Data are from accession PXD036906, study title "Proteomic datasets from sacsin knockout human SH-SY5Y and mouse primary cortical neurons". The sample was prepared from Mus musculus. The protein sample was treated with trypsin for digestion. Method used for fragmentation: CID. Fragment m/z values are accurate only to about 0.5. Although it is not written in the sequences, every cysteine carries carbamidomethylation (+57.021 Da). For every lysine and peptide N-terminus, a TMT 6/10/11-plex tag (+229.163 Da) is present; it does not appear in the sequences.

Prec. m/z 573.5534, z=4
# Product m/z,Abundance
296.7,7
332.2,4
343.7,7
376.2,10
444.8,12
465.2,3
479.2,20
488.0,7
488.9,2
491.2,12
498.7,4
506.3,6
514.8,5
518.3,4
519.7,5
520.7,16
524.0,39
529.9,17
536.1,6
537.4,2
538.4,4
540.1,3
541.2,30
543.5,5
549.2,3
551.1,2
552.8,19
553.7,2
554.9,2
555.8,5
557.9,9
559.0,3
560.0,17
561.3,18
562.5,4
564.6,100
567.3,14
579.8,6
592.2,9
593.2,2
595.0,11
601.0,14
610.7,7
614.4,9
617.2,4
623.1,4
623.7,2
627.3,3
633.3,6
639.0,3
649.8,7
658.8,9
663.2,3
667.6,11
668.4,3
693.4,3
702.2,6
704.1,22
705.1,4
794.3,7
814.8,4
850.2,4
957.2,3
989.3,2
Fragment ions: 376.2 is y1 +K, 491.2 is y2 +D, 592.2 is y3 +T, 663.2 is y4 +A, 444.8 is y6^2 +PQ, 524.0 is y8^2 +AS, 567.3 is y9^2 +S, 610.7 is y10^2 +S, 667.6 is y11^2 +N, 794.3 is y14^2 +PGV, 617.2 is b4, 704.1 is b5 +S, 614.4 is b11-H2O^2, 479.2 is b8^2 or y7-H2O^2, 658.8 is b12^2 or y11-H2O^2, 593.2 is y3 iso1, 705.1 is b5 iso1
Candidate: TNATSPGVNSSASPQATDK - very high, 99%
Calculated monoisotopic mass: 2290.1807 Da | Precursor error: +1.7 ppm | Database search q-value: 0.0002 | Source protein: SLIT-ROBO Rho GTPase-activating protein 2 (Srgap2, Q91Z67) | Protein positions: 1049-1067 | Precursor neutral mass: 2290.184 Da | Order not fixed by the main ion series: T1-T4, P6-V8, A12-S13, P14-Q15